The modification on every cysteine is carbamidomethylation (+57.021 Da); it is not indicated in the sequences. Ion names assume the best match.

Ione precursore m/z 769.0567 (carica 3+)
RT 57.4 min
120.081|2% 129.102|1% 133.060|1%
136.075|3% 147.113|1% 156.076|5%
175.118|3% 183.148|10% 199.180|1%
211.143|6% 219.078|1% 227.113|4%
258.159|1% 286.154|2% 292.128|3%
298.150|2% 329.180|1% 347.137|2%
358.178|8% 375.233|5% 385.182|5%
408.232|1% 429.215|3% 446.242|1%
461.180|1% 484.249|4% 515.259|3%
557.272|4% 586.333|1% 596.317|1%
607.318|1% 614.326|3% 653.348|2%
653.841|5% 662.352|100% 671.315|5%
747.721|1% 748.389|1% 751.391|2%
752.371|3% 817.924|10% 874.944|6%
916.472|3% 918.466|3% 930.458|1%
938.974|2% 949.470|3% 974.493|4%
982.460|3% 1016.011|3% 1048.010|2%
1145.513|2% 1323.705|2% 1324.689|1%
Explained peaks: 175.12 is y1 +R; 375.23 is y3 +VT; 916.47 is y8; 1323.71 is y12; 662.35 is y12(2+); 817.92 is y15(2+) +PVD; 874.94 is y16(2+) +N; 938.97 is y17(2+) +Q; 974.49 is y18(2+) +A; 1048.01 is y19(2+) +M[Oxidation]; 211.14 is b2 +PI; 358.18 is b3 +M[Oxidation]; 429.22 is b4 +A; 557.27 is b5 +Q; 671.32 is b6 +N; 982.46 is b9 +PVD; 653.35 is y12-H2O(2+); 653.84 is y12-NH3(2+); 930.46 is y17-NH3(2+); 1016.01 is y19-CH4SO(2+); 607.32 is b6-CH4SO; 918.47 is b9-CH4SO; 183.15 is a2; 747.72 is precursor-CH4SO(3+); 219.08 is internal-M[Oxidation]A; 347.14 is internal-M[Oxidation]AQ; 408.23 is internal-PPGR; 461.18 is internal-M[Oxidation]AQN
Rank 1: PIM[Oxidation]AQNPVDPPGRPEVTDVTR [0.90]
Elemental formula: C98H161N29O33S
Matched intensity: 77%
Species: Mus musculus
Observed mass: 2304.148 Da
Stretches of unproven order: P1-I2, P7-D9, P10-R13, P14-D18, V19-T20

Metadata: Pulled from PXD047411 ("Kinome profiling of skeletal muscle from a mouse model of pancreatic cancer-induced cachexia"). The sample derives from Mus musculus. Conditions of this sample: strain: C57BL/6J; material: quadriceps muscle; extract: multiplexed kinase inhibitor bead enrichment. Proteolytic enzyme: trypsin. The instrument was Q Exactive HF, and the fragmentation method was HCD.